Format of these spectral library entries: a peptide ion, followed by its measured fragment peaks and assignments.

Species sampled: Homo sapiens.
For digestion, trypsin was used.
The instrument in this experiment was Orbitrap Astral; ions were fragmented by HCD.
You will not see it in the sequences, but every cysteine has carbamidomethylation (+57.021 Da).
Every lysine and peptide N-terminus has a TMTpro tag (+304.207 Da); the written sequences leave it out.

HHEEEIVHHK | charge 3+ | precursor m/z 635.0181
110.071	332	imm(H)
175.118	78	?
230.170	38	?
232.140	35	?
294.692	139	y2^2
305.217	52	tag ion
363.223	82	y3^2
366.189	43	?
388.286	49	?
394.181	131	?
405.213	38	?
419.211	47	b4^2
442.272	111	b1
451.318	186	y1
483.732	336	b5^2
526.277	38	?
540.276	64	b6^2
570.370	38	y2-H2O
579.336	62	b2
581.316	68	?
588.379	268	y2
589.808	63	b7^2
594.818	73	?
603.331	999	?
627.816	56	?
725.436	86	y3
871.953	43	?
874.463	94	?
966.462	116	b5
1043.520	36	?
1044.515	88	?
1045.516	100	?
1048.527	63	?
1049.542	93	?
1050.537	119	?
1079.547	57	b6
1108.545	48	?
1109.464	55	?
1112.533	43	?
1178.613	62	b7
Confidence: 0.99

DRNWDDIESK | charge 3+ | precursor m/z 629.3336
110.071	165	?
159.092	180	imm(W)
230.170	254	?
233.179	299	?
305.214	161	tag ion
388.286	252	?
418.299	303	?
451.319	425	y1
496.251	390	b5^2
517.771	204	?
536.746	239	?
538.352	517	y2
548.300	219	?
553.762	999	b6^2
610.324	141	?
625.843	207	?
654.362	347	?
667.392	194	y3
673.354	172	b3-NH3
711.366	206	?
738.916	142	?
747.379	767	?
747.436	229	?
754.081	145	?
780.481	239	y4
791.395	188	?
830.357	152	?
854.920	184	?
862.932	406	?
864.944	191	?
865.937	607	?
871.464	142	?
877.430	212	?
991.485	150	b5
1010.997	138	?
1089.490	197	b6-NH3
1106.520	245	b6
1492.682	148	?
1561.712	158	?
1565.729	142	?
Confidence: 0.99

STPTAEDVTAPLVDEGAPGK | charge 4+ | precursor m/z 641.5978
155.081	62	int. PG
181.096	58	?
183.149	147	int. PL-CO
201.086	85	int. AE
211.143	243	int. PL
230.169	56	?
245.075	104	int. ED
298.138	79	?
303.200	825	y3^2
310.210	161	int. PLV
316.112	57	int. AED
337.193	86	?
372.713	195	?
373.134	71	int. DEGA
392.244	130	b1
425.238	137	int. PLVD
437.235	58	?
451.320	247	y1
475.282	76	b2-H2O
493.291	293	b2
494.745	72	?
508.340	502	y2
514.216	116	int. PTAED
553.289	54	?
594.811	67	?
605.392	999	y3
654.345	77	?
673.384	163	b4-H2O
682.338	62	?
691.392	215	b4
733.450	89	y5
734.437	57	a5
744.418	92	b5-H2O
762.426	193	b5
891.469	157	b6
940.493	54	?
977.529	54	y7
1006.503	323	b7
1105.573	74	b8
1278.662	76	?
Confidence: 0.99

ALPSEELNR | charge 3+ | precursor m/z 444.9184
110.070	57	?
157.097	84	?
167.082	70	?
175.119	100	y1
187.144	168	?
265.168	46	?
277.684	71	?
285.661	75	?
305.215	124	tag ion
309.652	52	?
347.786	64	?
376.250	469	b1
402.243	127	y3
442.819	117	?
451.324	143	?
462.775	76	?
489.337	575	b2
519.965	128	?
520.309	62	?
522.273	54	?
522.353	73	?
531.287	127	y4
551.308	236	?
571.386	47	?
647.984	112	?
660.327	54	y5
673.423	66	b4
684.036	71	?
707.990	207	?
711.347	49	?
715.416	83	?
730.073	66	?
733.330	165	?
744.340	433	?
744.588	999	?
747.362	315	y6
757.345	56	?
780.383	150	?
910.433	110	?
982.434	63	?
Confidence: 0.99